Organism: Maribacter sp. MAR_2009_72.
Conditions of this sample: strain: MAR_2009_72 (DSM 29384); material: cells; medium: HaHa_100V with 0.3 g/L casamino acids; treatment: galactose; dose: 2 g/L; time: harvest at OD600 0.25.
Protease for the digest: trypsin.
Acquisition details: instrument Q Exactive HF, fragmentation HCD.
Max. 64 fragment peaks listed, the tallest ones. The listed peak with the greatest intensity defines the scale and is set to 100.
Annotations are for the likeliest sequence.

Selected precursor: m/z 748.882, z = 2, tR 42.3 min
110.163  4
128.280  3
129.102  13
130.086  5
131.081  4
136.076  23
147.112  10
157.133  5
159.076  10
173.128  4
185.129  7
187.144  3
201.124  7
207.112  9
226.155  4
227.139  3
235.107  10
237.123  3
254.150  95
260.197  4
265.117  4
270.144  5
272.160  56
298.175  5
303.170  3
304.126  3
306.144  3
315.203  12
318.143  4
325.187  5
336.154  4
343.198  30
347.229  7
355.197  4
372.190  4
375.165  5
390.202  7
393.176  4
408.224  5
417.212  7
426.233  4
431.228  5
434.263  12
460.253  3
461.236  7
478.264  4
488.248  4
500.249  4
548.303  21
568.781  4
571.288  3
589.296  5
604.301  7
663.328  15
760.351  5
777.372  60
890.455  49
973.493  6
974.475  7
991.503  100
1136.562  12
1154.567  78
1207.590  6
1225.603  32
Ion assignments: 129.102 (y1-H2O+); 130.086 (y1-NH3+); 131.081 (a2+); 136.076 (immonium Y); 147.112 (y1+); 157.133 (int LA-CO); 159.076 (b2+); 173.128 (int SL-CO); 185.129 (int LA); 201.124 (int SL); 207.112 (int AY-CO); 235.107 (int AY); 237.123 (int YT-CO); 254.150 (b3-H2O+); 260.197 (y2+); 265.117 (int YT); 272.160 (b3+); 315.203 (a4+); 318.143 (int AYT-H2O); 325.187 (b4-H2O+); 336.154 (int AYT); 343.198 (b4+); 347.229 (y3+); 434.263 (y4+); 488.248 (b5-H2O+); 548.303 (y5+); 568.781 (y10-H2O++); 589.296 (b6-H2O+); 604.301 (y11-H2O++); 663.328 (y6+); 760.351 (y7-NH3+); 777.372 (y7+); 890.455 (y8+); 973.493 (y9-H2O+); 974.475 (y9-NH3+); 991.503 (y9+); 1136.562 (y10-H2O+); 1154.567 (y10+); 1207.590 (y11-H2O+); 1225.603 (y11+)
Proposed peptides: {"ASLAYTINDNSSLK": "possible, 50%", "ASLAYTLNDNSSLK": "possible, 50%"}
The sequence fits with Ile and with Leu.
Observed mass: 1495.749 Da